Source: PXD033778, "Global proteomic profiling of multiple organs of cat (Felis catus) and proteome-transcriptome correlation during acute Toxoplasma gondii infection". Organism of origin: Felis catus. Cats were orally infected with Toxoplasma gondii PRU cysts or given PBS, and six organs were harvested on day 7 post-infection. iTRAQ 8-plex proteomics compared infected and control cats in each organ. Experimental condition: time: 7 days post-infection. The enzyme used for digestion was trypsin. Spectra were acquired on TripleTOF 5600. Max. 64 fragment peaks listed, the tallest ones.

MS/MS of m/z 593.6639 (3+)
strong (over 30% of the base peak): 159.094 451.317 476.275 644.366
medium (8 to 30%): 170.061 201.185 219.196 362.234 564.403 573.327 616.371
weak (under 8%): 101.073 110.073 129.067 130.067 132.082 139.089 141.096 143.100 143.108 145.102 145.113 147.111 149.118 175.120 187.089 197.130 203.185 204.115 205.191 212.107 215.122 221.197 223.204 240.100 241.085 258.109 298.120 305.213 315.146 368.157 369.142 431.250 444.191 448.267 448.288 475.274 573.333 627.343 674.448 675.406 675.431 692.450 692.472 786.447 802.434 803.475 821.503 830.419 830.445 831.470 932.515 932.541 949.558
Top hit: [iTRAQ8plex]-GNPAWQEQLK[iTRAQ8plex]
Estimated confidence: very likely
PTMs: an iTRAQ 8-plex tag on the N-terminus and an iTRAQ 8-plex tag on K10
Calculated monoisotopic mass: 1777.9936 Da
Precursor mass error: -13.3 ppm
Matched intensity: 67%
Cleavages seen: 9 of 9
Protein: Glutamate--tRNA ligase (EPRS1, A0ABI7W2Q3)
Position in protein: 130-139
Precursor neutral mass: 1777.970 Da
Order taken from the database: none
Assigned peaks: {"imm(W)": 159.09, "internal-QE-H2O": 240.10, "internal-QE": 258.11, "intact tag": 305.21, "internal-WQ": 315.15, "b(1)": 362.23, "a(2)": 448.29, "y(1)": 451.32, "b(2)": 476.28, "y(2)": 564.40, "b(3)": 573.33, "a(4)": 616.37, "b(4)-NH3": 627.34, "b(4)": 644.37, "y(3)-H2O": 674.45, "y(3)-NH3": 675.43, "y(3)": 692.45, "y(4)": 821.50, "b(5)": 830.45, "y(5)-NH3": 932.54, "y(5)": 949.56}